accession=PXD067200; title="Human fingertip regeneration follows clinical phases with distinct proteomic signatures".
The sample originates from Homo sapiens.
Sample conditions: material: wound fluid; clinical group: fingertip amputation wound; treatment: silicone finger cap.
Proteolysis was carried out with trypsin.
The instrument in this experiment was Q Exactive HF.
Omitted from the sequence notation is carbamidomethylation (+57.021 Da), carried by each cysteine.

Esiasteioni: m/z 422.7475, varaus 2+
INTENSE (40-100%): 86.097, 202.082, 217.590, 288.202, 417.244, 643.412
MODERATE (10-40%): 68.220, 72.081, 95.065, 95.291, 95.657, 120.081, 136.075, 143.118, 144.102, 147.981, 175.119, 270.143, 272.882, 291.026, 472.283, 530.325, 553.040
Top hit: SNLLEIR
Chance of being right: 75%
Could also be: SNLELLR [20%]
Precursor neutral mass: 843.480 Da
Fragment assignments, taking the likeliest candidate: imm L/I = 86.097, y1+ = 175.119, b2+ = 202.082, y2+ = 288.202, y3+ = 417.244, y4+ = 530.325, y5+ = 643.412